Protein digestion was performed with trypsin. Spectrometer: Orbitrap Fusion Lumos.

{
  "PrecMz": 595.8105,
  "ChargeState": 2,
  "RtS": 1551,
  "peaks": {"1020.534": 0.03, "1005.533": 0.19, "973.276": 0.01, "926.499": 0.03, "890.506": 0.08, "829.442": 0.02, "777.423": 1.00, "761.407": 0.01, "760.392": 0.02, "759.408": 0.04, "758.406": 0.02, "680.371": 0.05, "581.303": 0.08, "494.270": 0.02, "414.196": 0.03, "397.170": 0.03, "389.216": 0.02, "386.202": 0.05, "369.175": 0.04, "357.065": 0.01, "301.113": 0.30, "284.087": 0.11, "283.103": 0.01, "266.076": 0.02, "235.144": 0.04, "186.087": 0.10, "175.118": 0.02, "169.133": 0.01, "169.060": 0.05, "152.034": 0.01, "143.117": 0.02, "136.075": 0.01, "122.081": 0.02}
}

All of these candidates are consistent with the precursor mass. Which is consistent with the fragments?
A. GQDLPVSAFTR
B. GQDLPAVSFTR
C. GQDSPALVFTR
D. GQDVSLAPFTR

Choice A (GQDLPVSAFTR). The number of matched b and y ions is 11 for A, 9 for B, 5 for C and 5 for D.

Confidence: 0.99
Matched peaks: 175.118 = y1 | 494.270 = y4 | 581.303 = y5 | 680.371 = y6 | 777.423 = y7 | 389.216 = y7^2+ | 890.506 = y8 | 1005.533 = y9 | 186.087 = b2 | 301.113 = b3 | 414.196 = b4 | 759.408 = y7-H2O | 760.392 = y7-NH3 | 169.060 = b2-NH3 | 283.103 = b3-H2O | 284.087 = b3-NH3 | 397.170 = b4-NH3 | 386.202 = a4